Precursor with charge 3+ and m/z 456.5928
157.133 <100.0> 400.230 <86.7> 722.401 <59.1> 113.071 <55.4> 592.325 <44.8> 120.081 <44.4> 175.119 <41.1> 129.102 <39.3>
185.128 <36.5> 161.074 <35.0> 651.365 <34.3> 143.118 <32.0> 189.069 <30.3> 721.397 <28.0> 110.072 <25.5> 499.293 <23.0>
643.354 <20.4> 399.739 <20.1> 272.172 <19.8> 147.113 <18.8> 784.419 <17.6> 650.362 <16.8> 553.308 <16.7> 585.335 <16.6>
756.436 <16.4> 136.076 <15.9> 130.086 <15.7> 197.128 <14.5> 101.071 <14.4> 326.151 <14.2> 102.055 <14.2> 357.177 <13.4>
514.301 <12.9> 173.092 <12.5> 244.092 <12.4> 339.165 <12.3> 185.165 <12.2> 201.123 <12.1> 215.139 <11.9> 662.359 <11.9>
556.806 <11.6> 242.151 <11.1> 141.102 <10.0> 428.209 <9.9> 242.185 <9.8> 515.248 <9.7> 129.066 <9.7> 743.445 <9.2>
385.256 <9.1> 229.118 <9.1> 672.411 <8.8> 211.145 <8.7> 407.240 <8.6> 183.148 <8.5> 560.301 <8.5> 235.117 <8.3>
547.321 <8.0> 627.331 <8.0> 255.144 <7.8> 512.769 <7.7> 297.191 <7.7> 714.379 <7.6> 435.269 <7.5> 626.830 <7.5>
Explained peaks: 175.119 = y1, 400.230 = y3, 643.354 = y5, 756.436 = y6, 435.269 = y7++, 499.293 = y9++, 556.806 = y10++, 592.325 = y11++, 185.128 = b2, 157.133 = a2, 242.151 = internal AGL, 244.092 = internal DAG, 357.177 = internal DAGL, 101.071 = Q immonium
Peptide: ALADAGLLKDPQR, probability 0.99
Molecular formula: C59H102N18O19
Theoretical neutral mass: 1366.7569 Da
Error: -0.2 ppm
Intensity explained: 34%
Bonds covered: 8 of 12
Precursor neutral mass: 1366.757 Da
Order taken from the database: A1-L2, A5-G6, K9-D10, P11-Q12

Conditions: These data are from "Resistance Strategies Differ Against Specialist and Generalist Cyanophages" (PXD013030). The sample: organism: Synechococcus; treatment: cyanophage infection. Digestion of the proteins employed trypsin. MS2 spectra: HCD, acquired on Q Exactive.